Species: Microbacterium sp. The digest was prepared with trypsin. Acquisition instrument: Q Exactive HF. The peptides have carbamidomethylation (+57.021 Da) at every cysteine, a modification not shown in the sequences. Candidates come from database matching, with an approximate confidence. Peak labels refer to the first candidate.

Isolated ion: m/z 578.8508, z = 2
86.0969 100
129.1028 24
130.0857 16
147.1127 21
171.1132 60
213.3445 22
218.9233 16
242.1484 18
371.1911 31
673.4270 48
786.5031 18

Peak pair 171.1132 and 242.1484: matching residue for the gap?
The difference is 71.0352, which corresponds to alanine (A), residue mass 71.0371.

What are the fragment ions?
mz,ion
147.1127,y1 +K
673.4270,y6
786.5031,y7 +L
171.1132,b2 +IG
242.1484,b3 +A
371.1911,b4 +E
129.1028,y1-H2O
130.0857,y1-NH3
86.0969,imm L/I

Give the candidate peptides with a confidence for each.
{"IGAELVKEVAK": "99%"}

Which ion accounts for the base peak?
At m/z 86.0969: imm L/I, corresponding to the immonium ion of leucine or isoleucine.